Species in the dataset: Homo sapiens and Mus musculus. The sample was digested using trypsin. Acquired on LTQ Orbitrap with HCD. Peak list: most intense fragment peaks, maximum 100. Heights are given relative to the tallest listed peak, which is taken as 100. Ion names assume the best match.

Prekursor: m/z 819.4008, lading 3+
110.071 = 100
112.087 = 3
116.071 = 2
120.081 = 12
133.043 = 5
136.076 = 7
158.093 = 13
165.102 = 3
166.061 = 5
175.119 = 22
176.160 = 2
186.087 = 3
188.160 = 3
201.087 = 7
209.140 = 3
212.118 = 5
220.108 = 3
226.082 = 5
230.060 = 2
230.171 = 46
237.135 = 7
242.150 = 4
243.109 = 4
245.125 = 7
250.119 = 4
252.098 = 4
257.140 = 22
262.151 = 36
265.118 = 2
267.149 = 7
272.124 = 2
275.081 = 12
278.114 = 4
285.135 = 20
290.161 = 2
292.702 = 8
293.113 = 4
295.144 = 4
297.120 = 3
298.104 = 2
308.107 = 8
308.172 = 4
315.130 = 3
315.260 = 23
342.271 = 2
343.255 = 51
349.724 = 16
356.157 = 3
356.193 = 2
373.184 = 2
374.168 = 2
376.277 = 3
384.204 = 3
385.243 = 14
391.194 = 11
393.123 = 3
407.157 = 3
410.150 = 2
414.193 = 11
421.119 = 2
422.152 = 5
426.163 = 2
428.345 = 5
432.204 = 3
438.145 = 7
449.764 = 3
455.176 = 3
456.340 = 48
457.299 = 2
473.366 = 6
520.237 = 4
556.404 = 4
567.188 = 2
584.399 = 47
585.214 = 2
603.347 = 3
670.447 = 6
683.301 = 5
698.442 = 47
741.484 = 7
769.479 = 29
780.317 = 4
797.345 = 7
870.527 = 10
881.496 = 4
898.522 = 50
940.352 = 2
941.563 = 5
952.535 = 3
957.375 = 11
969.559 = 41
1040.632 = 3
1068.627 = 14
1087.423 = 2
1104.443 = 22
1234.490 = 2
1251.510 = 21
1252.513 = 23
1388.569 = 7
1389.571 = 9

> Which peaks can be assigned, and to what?
110.07: imm H
112.09: imm R-NH3
120.08: imm F
133.04: imm C(cam)
136.08: imm Y
158.09: y_1-NH3+
175.12: y_1+
186.09: internal NA
201.09: internal AE
209.14: internal VH-CO
230.17: tag ion
237.14: internal VH
242.15: internal IQ
243.11: internal QN
245.13: y_2-NH3+
250.12: internal NY-CO
257.14: internal HF-CO
262.15: y_2+
265.12: internal YE-CO
267.15: internal FF-CO
272.12: internal AEA
275.08: internal C(cam)N
278.11: internal NY
285.14: internal HF
293.11: internal YE
295.14: internal FF
297.12: internal NAE-H2O
308.11: internal FC(cam)
308.17: internal AVH
315.13: internal NAE
315.26: a_1+
343.26: b_1+
356.19: internal IQN
373.18: y_3-H2O+
374.17: y_3-NH3+
384.20: internal VHF
391.19: y_3+
407.16: internal NYE
422.15: internal FC(cam)N
428.35: a_2+
432.20: internal HFF
438.15: internal C(cam)NY
455.18: internal FFC(cam)
456.34: b_2+
520.24: y_4+
556.40: a_3+
567.19: internal C(cam)NYE
584.40: b_3+
585.21: internal FC(cam)NY
603.35: b_9++
670.45: a_4+
683.30: y_5+
698.44: b_4+
741.48: a_5+
769.48: b_5+
780.32: y_6-NH3+
797.35: y_6+
870.53: a_6+
881.50: b_6-NH3+
898.52: b_6+
940.35: y_7-NH3+
941.56: a_7+
952.54: b_7-NH3+
957.38: y_7+
969.56: b_7+
1040.63: a_8+
1068.63: b_8+
1087.42: y_8-NH3+
1104.44: y_8+
1234.49: y_9-NH3+
1251.51: y_9+
1252.51: y_9+ isotope
1388.57: y_10+
1389.57: y_10+ isotope

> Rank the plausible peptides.
(tmt)-IIQNAEAVHFFC(cam)NYEESR [99%]

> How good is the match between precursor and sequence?
We calculate m/z 819.4004, so the error is +0.5 ppm.

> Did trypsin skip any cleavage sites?
There are none.

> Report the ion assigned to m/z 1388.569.
The identity of the m/z 1388.569 peak is y_10+: the last 10 residues (HFFCNYEESR), charge 1+.